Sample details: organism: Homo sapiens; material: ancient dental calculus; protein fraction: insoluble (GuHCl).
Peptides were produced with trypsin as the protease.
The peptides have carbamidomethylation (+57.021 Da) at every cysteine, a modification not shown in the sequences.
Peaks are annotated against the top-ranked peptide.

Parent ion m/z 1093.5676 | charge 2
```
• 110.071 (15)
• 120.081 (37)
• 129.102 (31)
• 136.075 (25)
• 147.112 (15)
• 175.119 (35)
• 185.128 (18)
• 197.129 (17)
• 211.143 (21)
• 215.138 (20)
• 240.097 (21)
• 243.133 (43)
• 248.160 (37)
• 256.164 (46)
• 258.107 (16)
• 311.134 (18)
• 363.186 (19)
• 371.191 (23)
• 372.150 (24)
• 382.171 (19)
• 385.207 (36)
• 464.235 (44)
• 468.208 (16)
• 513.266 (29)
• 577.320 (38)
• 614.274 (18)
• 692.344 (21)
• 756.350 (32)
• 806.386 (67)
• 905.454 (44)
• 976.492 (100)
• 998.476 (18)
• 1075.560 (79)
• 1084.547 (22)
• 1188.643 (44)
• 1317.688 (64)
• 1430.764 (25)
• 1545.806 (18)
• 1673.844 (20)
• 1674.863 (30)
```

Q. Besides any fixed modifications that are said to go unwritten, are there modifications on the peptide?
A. No, nothing to report.

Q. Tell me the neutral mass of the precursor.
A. Neutral mass = 2 × (m/z − 1.00728) = 2185.121 Da.

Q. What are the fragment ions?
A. 976.492: y9+, 1075.560: y10+, 806.386: y7+, 1317.688: y12+, 256.164: b3+, 464.235: y4+, 1188.643: y11+, 905.454: y8+, 243.133: int LE, 577.320: y5+, 248.160: y2+, 385.207: b4+, 756.350: b8+, 129.102: y1-H2O+, 513.266: b5+, 1430.764: y13+, 372.150: int QGAD, 371.191: int LEQ, 1084.547: p-H2O++, 240.097: int EQ-H2O, 692.344: y6+, 215.138: int LT, 1673.844: y16+, 363.186: y3+, 185.128: int AL, 998.476: b10+, 1545.806: y14+, 197.129: int LT-H2O, 258.107: int EQ, 147.112: y1+

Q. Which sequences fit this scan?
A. AALEQGADIEIVAVNDLTDTK
Assignment confidence: 99%

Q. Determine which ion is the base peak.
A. m/z 976.492 is identified as y9+, representing the last 9 residues (AVNDLTDTK), charge 1+.